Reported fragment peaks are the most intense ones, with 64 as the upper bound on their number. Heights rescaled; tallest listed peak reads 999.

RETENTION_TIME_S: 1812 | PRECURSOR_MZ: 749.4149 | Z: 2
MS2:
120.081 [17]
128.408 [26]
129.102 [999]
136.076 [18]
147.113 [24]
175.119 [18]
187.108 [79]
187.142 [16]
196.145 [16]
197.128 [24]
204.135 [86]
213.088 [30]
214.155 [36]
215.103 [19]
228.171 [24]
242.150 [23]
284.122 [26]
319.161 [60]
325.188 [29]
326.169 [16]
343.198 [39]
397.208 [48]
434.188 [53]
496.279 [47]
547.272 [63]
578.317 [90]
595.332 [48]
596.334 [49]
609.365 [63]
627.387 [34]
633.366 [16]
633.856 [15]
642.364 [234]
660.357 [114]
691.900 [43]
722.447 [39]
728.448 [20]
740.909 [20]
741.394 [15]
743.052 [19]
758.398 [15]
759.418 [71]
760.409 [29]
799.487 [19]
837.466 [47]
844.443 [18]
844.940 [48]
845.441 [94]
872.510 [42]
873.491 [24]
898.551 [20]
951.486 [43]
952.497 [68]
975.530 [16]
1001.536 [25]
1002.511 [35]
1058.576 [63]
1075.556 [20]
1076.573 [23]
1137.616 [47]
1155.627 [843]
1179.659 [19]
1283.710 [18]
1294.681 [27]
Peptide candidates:
#1 DVKPGELVLLDDGK (prob. 99%)
Mods: none
Elemental formula: C66H112N16O23
Calculated monoisotopic mass: 1496.8086 Da
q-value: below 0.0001
Protein: Pyruvate kinase (Celly_1256, F0RGQ5)
Residues: 117-130
Neutral mass: 1496.815 Da
Labelled peaks: 147.113 y1, 204.135 y2, 319.161 y3, 434.188 y4, 547.272 y5, 660.357 y6, 759.418 y7, 872.510 y8, 1058.576 y10, 1155.627 y11, 578.317 y11 2+, 1283.710 y12, 642.364 y12 2+, 691.900 y13 2+, 215.103 b2, 343.198 b3, 1179.659 b11, 1294.681 b12, 129.102 y1-H2O, 1137.616 y11-H2O, 633.366 y12-H2O 2+, 633.856 y12-NH3 2+, 325.188 b3-H2O, 326.169 b3-NH3, 187.108 a2, 228.171 int. VK, 284.122 int. PGE, 397.208 int. PGEL, 496.279 int. PGELV, 609.365 int. PGELVL

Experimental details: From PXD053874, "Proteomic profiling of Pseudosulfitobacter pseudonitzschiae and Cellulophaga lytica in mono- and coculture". Species in the dataset: Cellulophaga lytica and Pseudosulfitobacter pseudonitzschiae. Sample details: material: cells from agar colonies; medium: RMAR agar (1.2% agar). Peptides were generated by digestion with trypsin. MS/MS on Orbitrap Exploris 480, fragmentation by HCD.